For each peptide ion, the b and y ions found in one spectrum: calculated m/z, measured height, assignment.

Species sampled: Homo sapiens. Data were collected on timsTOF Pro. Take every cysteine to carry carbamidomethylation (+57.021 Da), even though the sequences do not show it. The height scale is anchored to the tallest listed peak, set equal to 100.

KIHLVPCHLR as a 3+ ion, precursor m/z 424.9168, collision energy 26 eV
288.2030/27 [y2]
296.2025/19 [b5++]
341.6763/26 [y5++]
379.2452/23 [b3]
391.2105/9 [y6++]
425.2619/50 [y3]
492.3293/30 [b4]
516.2820/14 [y8++]
585.2926/47 [y4]
591.3977/10 [b5]
682.3453/100 [y5]
781.4138/38 [y6]
894.4978/12 [y7]

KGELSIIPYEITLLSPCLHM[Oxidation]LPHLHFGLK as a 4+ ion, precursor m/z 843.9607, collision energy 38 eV
315.1663/29 [b3]
317.2183/15 [y3]
371.2289/36 [b7++]
419.7553/30 [b8++]
428.2504/12 [b4]
464.2867/26 [y4]
515.2824/17 [b5]
531.3163/13 [y9++]
565.8082/36 [b10++]
601.3456/26 [y5]
622.3503/18 [b11++]
628.3665/50 [b6]
672.8741/51 [b12++]
673.3635/27 [y11++]
714.4297/24 [y6]
729.9056/39 [y12++]
741.4505/88 [b7]
785.9582/20 [b14++]
809.9209/30 [y13++]
829.4742/27 [b15++]
851.4886/5 [y7]
858.4473/85 [y14++]
901.9633/100 [y15++]
948.5414/20 [y8]
958.5053/34 [y16++]
1001.5666/36 [b9]
1015.0474/33 [y17++]
1061.6255/15 [y9]
1065.5712/32 [y18++]
1122.1132/46 [y19++]
1130.6093/25 [b10]
1156.6051/26 [b20++]
1208.6609/21 [y10]
1213.1471/24 [b21++]
1243.6932/10 [b11]
1316.6925/5 [y22++]
1344.7410/29 [b12]
1345.7197/6 [y11]
1457.8250/19 [b13]

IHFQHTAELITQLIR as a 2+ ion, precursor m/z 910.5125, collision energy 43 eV
251.1503/54 [b2]
398.2187/64 [b3]
526.2772/78 [b4]
529.3456/10 [y4]
630.3933/100 [y5]
663.3362/32 [b5]
743.4774/44 [y6]
764.3839/24 [b6]
835.4210/46 [b7]
856.5615/49 [y7]
964.4636/31 [b8]
985.6041/22 [y8]
1056.6411/45 [y9]
1077.5476/10 [b9]
1157.6888/88 [y10]
1190.6317/58 [b10]
1294.7478/23 [y11]
1422.8064/9 [y12]
1532.8220/20 [b13]
1569.8748/23 [y13]
1645.9060/10 [b14]

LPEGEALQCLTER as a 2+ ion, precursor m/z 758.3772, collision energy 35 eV
211.1441/21 [b2]
304.1616/60 [y2]
340.1867/55 [b3]
405.2092/44 [y3]
518.2933/49 [y4]
526.2507/100 [b5]
597.2878/24 [b6]
678.3239/32 [y5]
710.3719/33 [b7]
806.3825/52 [y6]
838.4305/17 [b8]
919.4666/24 [y7]
990.5037/42 [y8]
998.4612/26 [b9]
1119.5463/7 [y9]
1176.5677/7 [y10]
1305.6104/18 [y11]
1341.6355/14 [b12]
1402.6631/16 [y12]

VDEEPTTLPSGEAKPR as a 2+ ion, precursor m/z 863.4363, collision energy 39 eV
344.1452/19 [b3]
400.2667/7 [y3]
471.3038/27 [y4]
473.1878/70 [b4]
570.2406/26 [b5]
600.3464/46 [y5]
657.3679/7 [y6]
671.2883/36 [b6]
744.3999/26 [y7]
772.3359/42 [b7]
841.4526/100 [y8]
885.4200/76 [b8]
954.5367/42 [y9]
1055.5844/36 [y10]
1253.6848/29 [y12]
1326.6060/7 [b13]
1382.7274/38 [y13]

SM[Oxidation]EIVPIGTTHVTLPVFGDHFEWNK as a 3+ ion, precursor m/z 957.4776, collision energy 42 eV
235.0747/53 [b2]
364.1173/39 [b3]
447.2350/52 [y3]
477.2014/40 [b4]
576.2698/38 [b5]
576.2776/7 [y4]
673.3225/29 [b6]
688.3251/100 [y11++]
786.4066/8 [b7]
913.4547/17 [y15++]
948.5004/34 [b18++]
1032.4534/28 [y8]
1148.0775/40 [b21++]
1148.0814/31 [y20++]
1197.6157/85 [y21++]
1318.6790/52 [y23++]

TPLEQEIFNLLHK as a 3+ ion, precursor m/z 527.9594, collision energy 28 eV
284.1717/76 [y2]
312.1918/25 [b3]
386.2292/56 [y6++]
397.2558/15 [y3]
441.2344/35 [b4]
510.3398/28 [y4]
569.2930/30 [b5]
571.3218/24 [y9++]
624.3828/32 [y5]
692.3852/21 [y11++]
698.3356/100 [b6]
740.9116/48 [y12++]
771.4512/69 [y6]
811.4196/13 [b7]
884.5353/18 [y7]
1013.5778/12 [y8]
1141.6365/6 [y9]
1185.6150/15 [b10]

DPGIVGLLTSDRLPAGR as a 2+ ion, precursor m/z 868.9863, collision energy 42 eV
270.1085/51 [b3]
383.1925/54 [b4]
400.2303/44 [y4]
482.2609/77 [b5]
513.3143/45 [y5]
652.3665/64 [b7]
669.4155/100 [y6]
866.4982/45 [b9]
953.5302/32 [b10]
1068.5571/44 [b11]
1337.7423/11 [b13]
1505.8323/40 [b15]
1562.8536/60 [b16]

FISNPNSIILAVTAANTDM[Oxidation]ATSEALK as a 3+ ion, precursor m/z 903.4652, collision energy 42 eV
260.1969/72 [y2]
261.1598/60 [b2]
331.2340/70 [y3]
348.1918/42 [b3]
460.2766/42 [y4]
462.2347/48 [b4]
491.2315/100 [y9++]
547.3086/65 [y5]
559.2875/14 [b5]
598.7768/52 [y11++]
634.2953/36 [y12++]
648.3563/24 [y6]
669.8139/65 [y13++]
673.3304/78 [b6]
719.3934/63 [y7]
720.3378/61 [y14++]
760.3624/41 [b7]
866.4288/75 [y8]
873.4465/70 [b8]
918.4746/51 [y18++]
981.4557/52 [y9]
986.5306/50 [b9]
1082.5034/49 [y10]
1099.6146/88 [b10]
1124.0804/30 [y22++]
1170.6517/11 [b11]
1196.5464/10 [y11]
1224.6179/42 [y24++]
1267.5835/14 [y12]
1338.6206/44 [y13]
1439.6682/10 [y14]

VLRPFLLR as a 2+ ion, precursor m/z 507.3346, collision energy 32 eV
213.1598/3 [b2]
288.2030/5 [y2]
369.2609/16 [b3]
401.2871/4 [y3]
466.3136/3 [b4]
548.3555/15 [y4]
613.3820/20 [b5]
645.4083/100 [y5]
726.4661/29 [b6]
801.5094/2 [y6]
839.5502/10 [b7]
914.5934/1 [y7]